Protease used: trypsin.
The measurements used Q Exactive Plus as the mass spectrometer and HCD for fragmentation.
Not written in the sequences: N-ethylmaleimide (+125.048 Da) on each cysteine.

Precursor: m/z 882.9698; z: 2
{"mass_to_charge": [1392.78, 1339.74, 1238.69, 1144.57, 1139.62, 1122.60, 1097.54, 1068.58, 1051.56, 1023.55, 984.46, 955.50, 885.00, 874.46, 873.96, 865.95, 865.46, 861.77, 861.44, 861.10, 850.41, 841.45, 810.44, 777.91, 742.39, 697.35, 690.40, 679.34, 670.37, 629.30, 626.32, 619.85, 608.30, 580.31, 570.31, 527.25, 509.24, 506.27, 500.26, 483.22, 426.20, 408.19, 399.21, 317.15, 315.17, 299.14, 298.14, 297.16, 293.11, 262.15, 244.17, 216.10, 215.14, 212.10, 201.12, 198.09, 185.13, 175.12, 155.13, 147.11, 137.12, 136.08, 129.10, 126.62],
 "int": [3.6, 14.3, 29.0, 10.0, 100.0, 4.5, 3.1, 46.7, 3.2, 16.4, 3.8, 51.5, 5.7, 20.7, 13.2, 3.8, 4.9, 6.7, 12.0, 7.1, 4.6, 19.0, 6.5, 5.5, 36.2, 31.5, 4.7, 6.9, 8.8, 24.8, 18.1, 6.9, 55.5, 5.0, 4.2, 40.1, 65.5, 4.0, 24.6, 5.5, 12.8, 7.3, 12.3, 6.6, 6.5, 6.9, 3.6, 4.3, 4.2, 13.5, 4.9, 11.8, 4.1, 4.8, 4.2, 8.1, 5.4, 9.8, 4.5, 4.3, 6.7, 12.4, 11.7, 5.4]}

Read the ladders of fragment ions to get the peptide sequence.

With a charge of 2+, the precursor at m/z 882.9698 amounts to 1763.925 Da as a neutral molecule.

The y series is read from the C-terminus and starts from water plus a proton (19.018):
y1 175.12: +156.10 = R
y2 262.15: +87.03 = S
y3 399.21: +137.06 = H
y4 500.26: +101.05 = T
y5 629.30: +129.04 = E
y6 742.39: +113.09 = L/I
y7 841.45: +99.06 = V
y8 955.50: +114.05 = N
y9 1068.58: +113.08 = L/I
y10 1139.62: +71.04 = A
y11 1238.69: +99.07 = V
y12 1339.74: +101.05 = T
Step from the last y ion to MH+: 425.19 = a gap of unknown composition

The b series is read from the N-terminus and starts from a proton (1.007):
b ion 298.14: +297.13 = a gap of unknown composition
b ion 426.20: +128.06 = Q
b ion 527.25: +101.05 = T
b ion 626.32: +99.07 = V
b ion 697.35: +71.03 = A
b ion 810.44: +113.09 = L/I
b ion 1023.55: +213.11 = a gap that may be G + R, or N + V (this step gives no order)

Combined: <gap 297.13>QTVALNVLETHSR. These steps give only the mass of each gap. Leu and Ile weigh the same, so both are written L.

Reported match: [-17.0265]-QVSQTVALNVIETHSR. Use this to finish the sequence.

297.13 Da is [-17.0265]-QVS, whose residues add up to 297.132.
The peptide's calculated mass is 1763.917 Da.

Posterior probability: 99%
Annotation: 175.12 y1, 185.13 internal-AL, 198.09 internal-SQ-H2O, 201.12 internal-TV, 216.10 internal-SQ, 262.15 y2, 297.16 internal-VSQ-H2O, 298.14 b3, 299.14 internal-SQT-H2O, 315.17 internal-VSQ, 317.15 internal-SQT, 399.21 y3, 408.19 b4-H2O, 426.20 b4, 500.26 y4, 509.24 b5-H2O, 527.25 b5, 570.31 y10++, 608.30 b6-H2O, 619.85 y11++, 626.32 b6, 629.30 y5, 670.37 y12++, 679.34 b7-H2O, 697.35 b7, 742.39 y6, 777.91 y14++, 810.44 b8, 841.45 y7, 873.96 precursor-H2O++, 874.46 precursor-NH3++, 955.50 y8, 1023.55 b10, 1051.56 y9-NH3, 1068.58 y9, 1122.60 y10-NH3, 1139.62 y10, 1238.69 y11, 1339.74 y12